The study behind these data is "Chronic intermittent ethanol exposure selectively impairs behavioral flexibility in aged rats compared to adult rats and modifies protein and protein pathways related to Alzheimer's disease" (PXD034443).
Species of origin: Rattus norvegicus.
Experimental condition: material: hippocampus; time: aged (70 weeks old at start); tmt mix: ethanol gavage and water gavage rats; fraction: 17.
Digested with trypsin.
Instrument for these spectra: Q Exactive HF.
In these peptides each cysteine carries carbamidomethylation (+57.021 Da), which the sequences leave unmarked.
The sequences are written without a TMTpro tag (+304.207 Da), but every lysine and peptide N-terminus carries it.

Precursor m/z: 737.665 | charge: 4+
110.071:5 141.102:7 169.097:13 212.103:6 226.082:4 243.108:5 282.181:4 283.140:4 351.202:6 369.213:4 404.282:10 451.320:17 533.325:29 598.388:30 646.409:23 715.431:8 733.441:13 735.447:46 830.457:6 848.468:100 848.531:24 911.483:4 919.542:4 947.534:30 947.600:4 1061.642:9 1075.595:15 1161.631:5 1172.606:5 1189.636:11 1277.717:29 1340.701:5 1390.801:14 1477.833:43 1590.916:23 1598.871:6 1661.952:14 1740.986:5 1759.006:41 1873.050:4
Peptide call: VELSDVQNPAISISENVLHFK 0.99
Formula: C120[13C]14H217N29[15N]4O40
Monoisotopic mass: 2946.6312 Da
Intensity explained: 96%
Bonds covered: 19 of 20
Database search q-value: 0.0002
Protein match: Very-long-chain (3R)-3-hydroxyacyl-CoA dehydratase (Hacd3, A6J5D7)
Species: Rattus norvegicus
Neutral mass: 2946.631 Da
Residues the ladder does not order: S14-E15
Ions assigned:
  110.071 H immonium
  141.102 int. PA-CO
  169.097 int. PA
  212.103 int. NP
  243.108 int. QN
  282.181 int. PAI
  283.140 int. NPA
  369.213 int. PAIS
  404.282 b1
  451.320 y1
  533.325 b2
  598.388 y2
  646.409 b3
  715.431 b4-H2O
  733.441 b4
  735.447 y3
  830.457 b5-H2O
  848.468 b5
  848.531 y4
  919.542 a6
  947.534 b6
  947.600 y5
  1061.642 y6
  1075.595 b7
  1172.606 b8-NH3
  1189.636 b8
  1277.717 y8
  1340.701 b10-NH3
  1390.801 y9
  1477.833 y10
  1590.916 y11
  1661.952 y12
  1740.986 y13-H2O
  1759.006 y13
  1873.050 y14